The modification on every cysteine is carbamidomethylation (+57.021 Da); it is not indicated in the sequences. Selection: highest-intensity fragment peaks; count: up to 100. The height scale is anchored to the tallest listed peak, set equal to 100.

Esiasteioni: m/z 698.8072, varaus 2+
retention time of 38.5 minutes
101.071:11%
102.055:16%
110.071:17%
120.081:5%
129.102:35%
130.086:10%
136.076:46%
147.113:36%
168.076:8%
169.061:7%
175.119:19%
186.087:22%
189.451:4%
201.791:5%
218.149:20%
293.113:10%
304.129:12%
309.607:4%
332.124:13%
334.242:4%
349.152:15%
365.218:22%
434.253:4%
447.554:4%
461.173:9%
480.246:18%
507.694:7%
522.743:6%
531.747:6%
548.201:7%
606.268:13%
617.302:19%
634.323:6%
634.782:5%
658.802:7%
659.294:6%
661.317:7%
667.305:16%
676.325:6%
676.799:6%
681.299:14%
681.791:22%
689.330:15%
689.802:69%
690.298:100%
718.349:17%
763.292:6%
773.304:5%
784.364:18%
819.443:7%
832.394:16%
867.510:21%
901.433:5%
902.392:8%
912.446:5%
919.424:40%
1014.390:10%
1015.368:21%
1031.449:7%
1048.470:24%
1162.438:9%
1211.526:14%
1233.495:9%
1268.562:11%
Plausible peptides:
* QGYESNTHDFAK (confidence 0.99)
PTMs: none; Molecular formula: C60H85N17O22; Calculated mass: 1395.6055 Da; Precursor error: -4.1 ppm; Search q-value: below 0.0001; Observed mass: 1395.600 Da; Order not fixed by the main ion series: none
Annotated peaks: 101.071 a1, 102.055 Imm-E, 110.071 Imm-H, 120.081 Imm-F, 129.102 y1-H2O, 130.086 y1-NH3, 136.076 Imm-Y, 147.113 y1, 168.076 b2-H2O, 169.061 b2-NH3, 186.087 b2, 218.149 y2, 293.113 internal YE, 332.124 b3-NH3, 349.152 b3, 365.218 y3, 461.173 b4-NH3, 480.246 y4, 507.694 b9-H2O++, 548.201 b5-NH3, 606.268 y10++, 617.302 y5, 634.782 y11++, 689.802 precursor-H2O++, 690.298 precursor-NH3++, 718.349 y6, 763.292 b7-NH3, 832.394 y7, 902.392 y8-NH3, 919.424 y8, 1014.390 b9-H2O, 1015.368 b9-NH3, 1031.449 y9-NH3, 1048.470 y9, 1162.438 b10-NH3, 1211.526 y10, 1233.495 b11-NH3, 1268.562 y11

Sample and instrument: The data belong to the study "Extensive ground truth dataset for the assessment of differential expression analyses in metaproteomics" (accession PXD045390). Proteins were proteolysed with trypsin. Instrument = Orbitrap Exploris 480; fragmentation = HCD.